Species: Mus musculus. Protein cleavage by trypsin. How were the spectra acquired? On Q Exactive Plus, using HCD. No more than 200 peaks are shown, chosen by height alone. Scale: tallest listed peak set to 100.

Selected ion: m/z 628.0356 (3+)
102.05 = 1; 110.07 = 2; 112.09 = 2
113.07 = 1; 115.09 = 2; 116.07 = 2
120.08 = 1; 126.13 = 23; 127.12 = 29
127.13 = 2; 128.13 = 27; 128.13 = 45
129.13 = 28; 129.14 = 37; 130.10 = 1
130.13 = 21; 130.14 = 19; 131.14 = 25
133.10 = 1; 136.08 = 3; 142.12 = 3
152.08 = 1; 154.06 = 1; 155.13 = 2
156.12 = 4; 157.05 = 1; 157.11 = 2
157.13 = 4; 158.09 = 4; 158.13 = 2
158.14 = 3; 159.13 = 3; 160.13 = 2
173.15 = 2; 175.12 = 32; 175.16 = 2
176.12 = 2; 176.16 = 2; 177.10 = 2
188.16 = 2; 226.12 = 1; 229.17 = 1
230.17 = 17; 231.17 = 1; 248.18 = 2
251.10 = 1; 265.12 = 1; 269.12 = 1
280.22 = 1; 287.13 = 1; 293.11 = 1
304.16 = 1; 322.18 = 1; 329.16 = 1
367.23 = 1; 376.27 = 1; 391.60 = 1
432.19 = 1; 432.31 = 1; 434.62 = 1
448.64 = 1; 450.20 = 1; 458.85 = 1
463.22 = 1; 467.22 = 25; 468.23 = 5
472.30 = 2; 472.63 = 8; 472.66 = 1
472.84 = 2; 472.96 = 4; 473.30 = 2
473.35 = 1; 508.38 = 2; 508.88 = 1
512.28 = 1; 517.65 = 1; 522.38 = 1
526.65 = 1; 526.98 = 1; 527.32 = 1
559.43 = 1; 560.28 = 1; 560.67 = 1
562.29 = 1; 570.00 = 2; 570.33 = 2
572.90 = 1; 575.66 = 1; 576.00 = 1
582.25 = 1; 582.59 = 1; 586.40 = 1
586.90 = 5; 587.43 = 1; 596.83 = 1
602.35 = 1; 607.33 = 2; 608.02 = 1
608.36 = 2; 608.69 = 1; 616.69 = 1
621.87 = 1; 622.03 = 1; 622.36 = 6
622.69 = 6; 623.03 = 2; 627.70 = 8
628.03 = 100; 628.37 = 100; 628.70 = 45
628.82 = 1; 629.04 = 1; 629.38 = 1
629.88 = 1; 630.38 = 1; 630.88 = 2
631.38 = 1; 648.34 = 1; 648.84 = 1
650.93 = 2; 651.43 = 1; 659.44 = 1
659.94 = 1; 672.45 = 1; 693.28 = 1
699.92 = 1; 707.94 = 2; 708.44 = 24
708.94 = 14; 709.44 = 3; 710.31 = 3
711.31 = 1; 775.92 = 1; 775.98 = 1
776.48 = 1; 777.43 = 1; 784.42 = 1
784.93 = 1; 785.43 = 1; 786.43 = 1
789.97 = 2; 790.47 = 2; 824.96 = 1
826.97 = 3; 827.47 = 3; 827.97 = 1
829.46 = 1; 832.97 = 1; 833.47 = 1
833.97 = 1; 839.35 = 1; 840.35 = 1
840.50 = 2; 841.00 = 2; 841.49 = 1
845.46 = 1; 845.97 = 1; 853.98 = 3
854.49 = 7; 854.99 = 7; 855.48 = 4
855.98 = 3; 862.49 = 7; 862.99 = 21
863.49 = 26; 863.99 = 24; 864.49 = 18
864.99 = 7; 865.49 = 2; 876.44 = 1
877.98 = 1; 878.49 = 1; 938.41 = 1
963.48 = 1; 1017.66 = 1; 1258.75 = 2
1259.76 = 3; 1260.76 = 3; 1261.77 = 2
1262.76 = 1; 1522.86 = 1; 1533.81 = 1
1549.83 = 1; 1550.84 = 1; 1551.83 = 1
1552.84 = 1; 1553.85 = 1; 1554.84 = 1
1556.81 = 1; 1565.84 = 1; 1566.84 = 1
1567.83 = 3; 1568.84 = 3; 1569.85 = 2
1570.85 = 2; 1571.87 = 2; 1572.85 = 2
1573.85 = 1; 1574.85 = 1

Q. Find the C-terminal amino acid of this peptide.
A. Residue: arginine (R).

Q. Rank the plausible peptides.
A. {"(+229.16)-K(+229.16)K(+229.16)VEQDYER": "very strong"}

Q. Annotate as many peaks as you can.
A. 102.05 -> E immonium | 112.09 -> R-NH3 immonium | 126.13 -> reporter | 127.12 -> reporter | 127.13 -> reporter | 128.13 -> reporter | 128.13 -> reporter | 129.13 -> reporter | 129.14 -> reporter | 130.13 -> reporter | 130.14 -> reporter | 131.14 -> reporter | 136.08 -> Y immonium | 157.11 -> y1-H2O | 158.09 -> y1-NH3 | 175.12 -> y1 | 176.12 -> y1+i | 230.17 -> intact tag | 231.17 -> intact tag+i | 287.13 -> y2-NH3 | 304.16 -> y2 | 450.20 -> y3-NH3 | 467.22 -> y3 | 468.23 -> y3+i | 472.84 -> b2²⁺ | 473.35 -> b2²⁺+i | 522.38 -> b3²⁺ | 559.43 -> a1 | 582.25 -> y4 | 586.90 -> b4²⁺ | 587.43 -> b1 | 622.03 -> p-H2O³⁺ | 622.36 -> p-NH3³⁺ | 622.69 -> p-NH3³⁺+i | 623.03 -> p-NH3³⁺+2i | 628.03 -> p³⁺ | 628.37 -> p³⁺+i | 628.70 -> p³⁺+2i | 629.04 -> p³⁺+3i | 648.34 -> y8²⁺ | 648.84 -> y8²⁺+i | 650.93 -> b5²⁺ | 651.43 -> b5²⁺+i | 693.28 -> y5-NH3 | 699.92 -> b6-NH3²⁺ | 708.44 -> b6²⁺ | 708.94 -> b6²⁺+i | 709.44 -> b6²⁺+2i | 710.31 -> y5 | 711.31 -> y5+i | 789.97 -> b7²⁺ | 790.47 -> b7²⁺+i | 839.35 -> y6 | 840.35 -> y6+i | 854.49 -> b8²⁺ | 854.99 -> b8²⁺+i | 855.48 -> b8²⁺+2i | 855.98 -> b8²⁺+3i | 938.41 -> y7

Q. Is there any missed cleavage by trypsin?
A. Total missed: 2 (after K1 and K2).

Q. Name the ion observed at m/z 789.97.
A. The ion at m/z 789.97 is b7²⁺, corresponding to the first 7 residues (KKVEQDY), charge 2+.